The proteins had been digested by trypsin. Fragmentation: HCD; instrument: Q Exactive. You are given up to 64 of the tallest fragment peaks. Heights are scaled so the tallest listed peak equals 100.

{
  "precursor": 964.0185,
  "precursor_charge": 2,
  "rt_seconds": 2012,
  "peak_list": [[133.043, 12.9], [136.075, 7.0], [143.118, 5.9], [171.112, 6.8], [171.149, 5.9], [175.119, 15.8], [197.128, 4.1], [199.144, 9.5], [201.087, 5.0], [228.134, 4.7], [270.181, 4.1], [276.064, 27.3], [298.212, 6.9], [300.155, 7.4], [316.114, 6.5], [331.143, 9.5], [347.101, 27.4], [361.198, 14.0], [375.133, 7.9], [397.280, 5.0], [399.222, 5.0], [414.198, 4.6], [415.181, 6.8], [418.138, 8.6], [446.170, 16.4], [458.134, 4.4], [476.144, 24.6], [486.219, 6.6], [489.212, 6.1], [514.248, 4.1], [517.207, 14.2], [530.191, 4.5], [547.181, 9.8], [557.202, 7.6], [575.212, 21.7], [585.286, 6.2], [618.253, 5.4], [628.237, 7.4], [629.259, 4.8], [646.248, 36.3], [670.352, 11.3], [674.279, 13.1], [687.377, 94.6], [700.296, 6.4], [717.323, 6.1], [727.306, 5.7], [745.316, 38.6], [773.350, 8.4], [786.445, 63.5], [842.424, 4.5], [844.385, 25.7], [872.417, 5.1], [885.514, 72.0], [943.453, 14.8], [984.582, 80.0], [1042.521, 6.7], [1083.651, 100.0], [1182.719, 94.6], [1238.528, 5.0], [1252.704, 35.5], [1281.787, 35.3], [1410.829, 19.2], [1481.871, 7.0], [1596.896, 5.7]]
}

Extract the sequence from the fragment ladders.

The neutral mass of the precursor (m/z 964.0185, 2+) is 1926.022 Da.

Start at 19.018 (water plus a proton) and follow the y series from the C-terminus:
y1 175.119: +156.101 = R
y? 687.377: +512.258 = residues not identified by this step
y? 786.445: +99.068 = V
y? 885.514: +99.069 = V
y? 984.582: +99.068 = V
y? 1083.651: +99.069 = V
y? 1182.719: +99.068 = V
y? 1281.787: +99.068 = V
y? 1410.829: +129.042 = E
y? 1481.871: +71.042 = A
y? 1596.896: +115.025 = D
From the final y ion to the full peptide (MH+): 330.13 = residues not identified by this step

b series (read from the N-terminus; start 1.007, a proton):
b2 171.112: +170.105 = a mass that would fit A + V, or G + L/I
b3 331.143: +160.031 = C(+57.02)
b4 446.170: +115.027 = D
b5 517.207: +71.037 = A
b6 646.248: +129.041 = E
b7 745.316: +99.068 = V
b8 844.385: +99.069 = V
b9 943.453: +99.068 = V
b10 1042.521: +99.068 = V

Together the steps give [170.105]C[Carbamidomethyl]DAEVVVVVV[512.258]R, with each open stretch written as its mass.

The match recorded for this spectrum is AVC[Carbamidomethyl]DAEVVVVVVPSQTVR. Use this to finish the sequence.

170.105: AV, 170.106 by calculation
512.258: PSQTV, 512.259 by calculation
The whole peptide comes to 1926.024 Da, against 1926.022 measured.

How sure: 0.99
Ion assignments: y1 +R 175.119; y6 687.377; y7 +V 786.445; y8 +V 885.514; y9 +V 984.582; y10 +V 1083.651; y11 +V 1182.719; y12 +V 1281.787; y13 +E 1410.829; y14 +A 1481.871; y15 +D 1596.896; b2 +AV 171.112; b3 +C[Carbamidomethyl] 331.143; b4 +D 446.170; b5 +A 517.207; b6 +E 646.248; b7 +V 745.316; b8 +V 844.385; b9 +V 943.453; b10 +V 1042.521; y6-17 670.352; b6-18 628.237; b7-18 727.306; a2 143.118; a5 489.212; a6 618.253; a7 717.323; internal VV-28 171.149; internal VP 197.128; internal VV 199.144; internal AE 201.087; internal C[Carbamidomethyl]D 276.064; internal VVV 298.212; internal AEV 300.155; internal DAE 316.114; internal C[Carbamidomethyl]DA 347.101; internal VC[Carbamidomethyl]D 375.133; internal VVVV 397.280; internal AEVV 399.222; internal PSQT 414.198; internal DAEV 415.181; internal C[Carbamidomethyl]DAE 476.144; immonium C(cam) 133.043